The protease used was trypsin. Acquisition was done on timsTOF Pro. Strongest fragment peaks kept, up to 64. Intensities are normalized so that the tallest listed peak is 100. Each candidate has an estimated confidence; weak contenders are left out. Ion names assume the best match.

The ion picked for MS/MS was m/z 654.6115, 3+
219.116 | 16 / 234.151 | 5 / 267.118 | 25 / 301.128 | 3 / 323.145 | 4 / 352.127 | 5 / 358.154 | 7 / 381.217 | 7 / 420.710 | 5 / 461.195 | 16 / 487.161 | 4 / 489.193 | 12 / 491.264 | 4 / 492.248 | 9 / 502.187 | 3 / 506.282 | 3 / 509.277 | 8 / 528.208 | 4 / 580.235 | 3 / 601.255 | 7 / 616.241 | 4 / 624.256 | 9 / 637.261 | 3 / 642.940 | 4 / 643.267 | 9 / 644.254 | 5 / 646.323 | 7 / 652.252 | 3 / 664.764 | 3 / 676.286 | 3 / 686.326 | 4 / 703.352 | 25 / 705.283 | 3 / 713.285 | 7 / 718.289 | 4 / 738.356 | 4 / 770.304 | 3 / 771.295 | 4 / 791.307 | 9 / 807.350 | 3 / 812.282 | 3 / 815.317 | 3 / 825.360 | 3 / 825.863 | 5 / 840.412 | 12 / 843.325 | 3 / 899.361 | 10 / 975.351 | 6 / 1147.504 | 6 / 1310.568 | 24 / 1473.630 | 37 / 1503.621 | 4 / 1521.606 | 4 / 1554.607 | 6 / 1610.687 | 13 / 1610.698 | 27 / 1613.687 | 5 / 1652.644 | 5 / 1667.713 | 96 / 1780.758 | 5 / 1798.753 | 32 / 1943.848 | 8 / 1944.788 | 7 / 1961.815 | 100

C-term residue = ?
K = lysine.

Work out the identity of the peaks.
267.118 a2, 301.128 internal-HY, 323.145 internal-GHQ, 352.127 b3, 381.217 y3, 420.710 y7++, 461.195 a4, 487.161 internal-YYC[Carbamidomethyl], 489.193 b4, 491.264 y4-H2O, 492.248 y4-NH3, 502.187 internal-C[Carbamidomethyl]FHG, 509.277 y4, 624.256 a5, 646.323 y5, 652.252 b5, 686.326 y6-NH3, 703.352 y6, 718.289 b11-H2O++, 791.307 b12++, 815.317 b6, 825.360 y13-H2O++, 825.863 y13-NH3++, 840.412 y7, 899.361 b14-H2O++, 975.351 b7, 1147.504 y9, 1310.568 y10, 1473.630 y11, 1610.698 y12, 1667.713 y13, 1780.758 y14-H2O, 1798.753 y14, 1961.815 precursor

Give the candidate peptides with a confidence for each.
YMGHYYC[Carbamidomethyl]FHGHQFSK - 99%

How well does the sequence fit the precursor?
Calculation gives m/z 654.6119, hence an error of -0.5 ppm.

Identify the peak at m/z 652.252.
Peak m/z 652.252 -> b5: the first 5 residues (YMGHY), charge 1+.

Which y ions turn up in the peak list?
y3, y4, y5, y6, y7, y9, y10, y11, y12, y13 and y14.